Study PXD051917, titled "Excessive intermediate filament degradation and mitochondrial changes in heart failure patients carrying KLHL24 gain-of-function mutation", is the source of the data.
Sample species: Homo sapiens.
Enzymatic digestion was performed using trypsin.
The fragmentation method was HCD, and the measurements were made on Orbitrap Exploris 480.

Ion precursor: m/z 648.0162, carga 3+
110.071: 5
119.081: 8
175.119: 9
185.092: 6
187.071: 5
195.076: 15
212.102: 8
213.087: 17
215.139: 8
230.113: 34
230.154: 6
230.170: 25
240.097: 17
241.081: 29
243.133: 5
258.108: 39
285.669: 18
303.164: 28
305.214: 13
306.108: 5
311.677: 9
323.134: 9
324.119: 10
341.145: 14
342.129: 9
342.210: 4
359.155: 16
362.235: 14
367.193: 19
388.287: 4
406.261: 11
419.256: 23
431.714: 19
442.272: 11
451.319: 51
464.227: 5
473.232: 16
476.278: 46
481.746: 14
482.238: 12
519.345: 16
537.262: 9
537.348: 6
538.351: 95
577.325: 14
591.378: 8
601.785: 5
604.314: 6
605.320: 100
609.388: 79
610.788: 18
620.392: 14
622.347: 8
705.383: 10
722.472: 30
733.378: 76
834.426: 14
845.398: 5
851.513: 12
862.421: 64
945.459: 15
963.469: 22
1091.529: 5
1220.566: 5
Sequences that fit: {"(+304.21)-GGGEQETQELASK(+304.21)": "99%"}
Modifications: a TMTpro tag on the N-terminus and a TMTpro tag on K13 | Molecular formula: C69[13C]14H138N18[15N]4O30 | Monoisotopic mass: 1941.0300 Da | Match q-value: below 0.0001 | Species: Homo sapiens | Order taken from the database: none
Peaks accounted for: b4 at 605.320, y2 at 538.351, y3 at 609.388, b5 at 733.378, b6 at 862.421, y1 at 451.319, b3 at 476.278, int(EQ) at 258.108, int(TQ) at 230.113, y4 at 722.472, b2 at 419.256, b7 at 963.469, int(EQ-H2O) at 240.097, int(QET) at 359.155, b7-H2O at 945.459, b1 at 362.235, a4 at 577.325, int(QET-H2O) at 341.145, a6 at 834.426, whole tag at 305.214, y5 at 851.513, a5 at 705.383, int(TQ-H2O) at 212.102, int(EL-CO) at 215.139, y3-H2O at 591.378, b9 at 1220.566, b8 at 1091.529, int(GE) at 187.071, int(EL) at 243.133, b6-NH3 at 845.398